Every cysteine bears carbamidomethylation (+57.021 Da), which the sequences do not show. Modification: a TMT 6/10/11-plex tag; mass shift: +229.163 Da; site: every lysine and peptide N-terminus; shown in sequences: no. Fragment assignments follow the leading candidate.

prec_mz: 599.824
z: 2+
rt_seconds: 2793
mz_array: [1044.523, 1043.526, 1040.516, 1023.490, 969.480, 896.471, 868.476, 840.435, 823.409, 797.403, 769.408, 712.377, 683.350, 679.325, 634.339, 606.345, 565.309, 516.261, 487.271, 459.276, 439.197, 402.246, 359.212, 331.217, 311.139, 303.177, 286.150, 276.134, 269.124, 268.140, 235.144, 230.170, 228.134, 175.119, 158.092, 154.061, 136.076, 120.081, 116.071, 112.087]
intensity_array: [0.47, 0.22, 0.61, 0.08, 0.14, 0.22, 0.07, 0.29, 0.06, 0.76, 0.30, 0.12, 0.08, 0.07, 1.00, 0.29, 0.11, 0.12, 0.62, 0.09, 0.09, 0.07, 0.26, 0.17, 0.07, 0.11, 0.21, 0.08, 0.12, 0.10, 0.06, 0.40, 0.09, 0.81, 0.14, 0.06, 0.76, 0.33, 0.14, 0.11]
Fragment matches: 112.087 immonium R-NH3, 120.081 immonium F, 136.076 immonium Y, 158.092 y1-NH3, 175.119 y1, 228.134 VQ internal, 230.170 whole tag, 276.134 QF internal, 286.150 y2-NH3, 303.177 y2, 311.139 FY internal, 331.217 a1, 359.212 b1, 402.246 y3, 439.197 QFY internal, 459.276 a2, 487.271 b2, 565.309 y4, 606.345 a3, 634.339 b3, 712.377 y5, 769.408 a4, 797.403 b4, 823.409 y6-NH3, 840.435 y6, 868.476 a5, 896.471 b5
Likeliest peptide: EQFYVQR
Probability: 0.99
Could also be: none in contention
Mods: only the fixed ones; Monoisotopic mass: 1197.6345 Da; Protein match: non-specific serine/threonine protein kinase (sti, M9PI41); Taxon: Drosophila melanogaster

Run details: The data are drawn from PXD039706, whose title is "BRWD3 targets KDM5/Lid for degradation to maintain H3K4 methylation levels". The sample was sourced from Drosophila melanogaster. Sample conditions: material: embryos; time: 18-24 h after egg laying; extract: anti-HA immunoprecipitation; mixed conditions: BRWD3-HA IP and Oregon-R control IP, 3 replicates each. Cleavage enzyme: trypsin. Data were collected with HCD fragmentation on Orbitrap Fusion.